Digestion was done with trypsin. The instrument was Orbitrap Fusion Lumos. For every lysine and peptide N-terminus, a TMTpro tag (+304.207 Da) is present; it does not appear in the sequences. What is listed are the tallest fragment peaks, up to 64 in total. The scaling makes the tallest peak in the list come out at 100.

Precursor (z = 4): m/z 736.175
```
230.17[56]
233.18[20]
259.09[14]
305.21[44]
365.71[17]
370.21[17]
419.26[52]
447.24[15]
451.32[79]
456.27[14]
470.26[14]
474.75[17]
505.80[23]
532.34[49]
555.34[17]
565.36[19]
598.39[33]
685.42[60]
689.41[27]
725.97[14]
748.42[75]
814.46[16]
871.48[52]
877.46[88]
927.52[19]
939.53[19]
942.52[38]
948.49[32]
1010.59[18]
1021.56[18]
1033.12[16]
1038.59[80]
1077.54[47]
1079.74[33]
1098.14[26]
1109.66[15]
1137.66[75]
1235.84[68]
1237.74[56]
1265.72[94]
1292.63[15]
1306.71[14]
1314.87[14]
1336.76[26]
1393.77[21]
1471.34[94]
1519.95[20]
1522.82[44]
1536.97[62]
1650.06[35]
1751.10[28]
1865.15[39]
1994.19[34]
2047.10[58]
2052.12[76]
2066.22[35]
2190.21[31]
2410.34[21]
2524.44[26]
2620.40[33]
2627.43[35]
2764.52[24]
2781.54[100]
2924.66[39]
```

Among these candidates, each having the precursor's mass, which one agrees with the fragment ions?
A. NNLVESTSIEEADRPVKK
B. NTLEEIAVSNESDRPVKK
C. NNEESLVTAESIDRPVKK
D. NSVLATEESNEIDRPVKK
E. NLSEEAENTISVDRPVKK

E

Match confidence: near certain
Peak identities: 305.21 is intact tag, 419.26 is b1, 451.32 is y1, 532.34 is b2, 748.42 is b4, 877.46 is b5, 948.49 is b6, 1033.12 is y13++, 1077.54 is b7, 1079.74 is y4, 1235.84 is y5, 1292.63 is b9, 1471.34 is precursor++, 1519.95 is y8-NH3, 1536.97 is y8, 1650.06 is y9, 1751.10 is y10, 1865.15 is y11, 1994.19 is y12, 2410.34 is y16